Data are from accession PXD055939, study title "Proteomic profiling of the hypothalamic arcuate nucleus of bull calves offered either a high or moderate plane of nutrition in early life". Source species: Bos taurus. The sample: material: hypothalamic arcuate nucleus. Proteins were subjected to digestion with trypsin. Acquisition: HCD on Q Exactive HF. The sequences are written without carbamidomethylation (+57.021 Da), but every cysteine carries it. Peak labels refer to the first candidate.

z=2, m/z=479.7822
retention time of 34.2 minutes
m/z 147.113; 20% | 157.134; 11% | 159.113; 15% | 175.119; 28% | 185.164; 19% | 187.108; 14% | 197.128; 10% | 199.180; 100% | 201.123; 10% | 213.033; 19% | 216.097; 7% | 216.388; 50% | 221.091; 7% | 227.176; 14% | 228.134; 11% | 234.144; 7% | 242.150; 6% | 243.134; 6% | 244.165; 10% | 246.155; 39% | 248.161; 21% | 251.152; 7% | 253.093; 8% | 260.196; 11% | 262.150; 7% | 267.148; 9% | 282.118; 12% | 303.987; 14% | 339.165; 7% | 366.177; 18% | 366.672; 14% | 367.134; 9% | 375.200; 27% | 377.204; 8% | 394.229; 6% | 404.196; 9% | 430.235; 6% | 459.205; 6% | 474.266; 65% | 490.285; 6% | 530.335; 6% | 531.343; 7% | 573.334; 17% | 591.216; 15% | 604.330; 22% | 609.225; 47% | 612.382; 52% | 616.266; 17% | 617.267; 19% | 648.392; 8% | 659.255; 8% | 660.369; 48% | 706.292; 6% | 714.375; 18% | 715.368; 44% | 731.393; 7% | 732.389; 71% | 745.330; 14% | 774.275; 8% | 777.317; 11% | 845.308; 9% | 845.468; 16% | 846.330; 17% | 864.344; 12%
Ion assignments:
147.113: y1 +K
248.161: y2 +T
377.204: y3 +E
490.285: y4 +L
604.330: y5 +N
732.389: y6 +Q
845.468: y7 +I
227.176: b2 +LI
714.375: y6-H2O
715.368: y6-NH3
199.180: a2
Proposed sequence: LIQNLETK, 0.99
Elemental formula: C42H75N11O14
Calculated mass: 957.5495 Da
Mass error: +0.4 ppm
Backbone bonds with an ion: 7 of 7
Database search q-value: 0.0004
Measured neutral mass: 957.550 Da
Order not shown by the fragments: none
Likely co-fragmented peptide: GSHPDDPASVVEAR [z=3] - y1 175.119, y2 246.155, b3 282.118, y3 375.200, y4 474.266, y5 573.334, b6 609.225, y6 660.369, b8 777.317, b9 864.344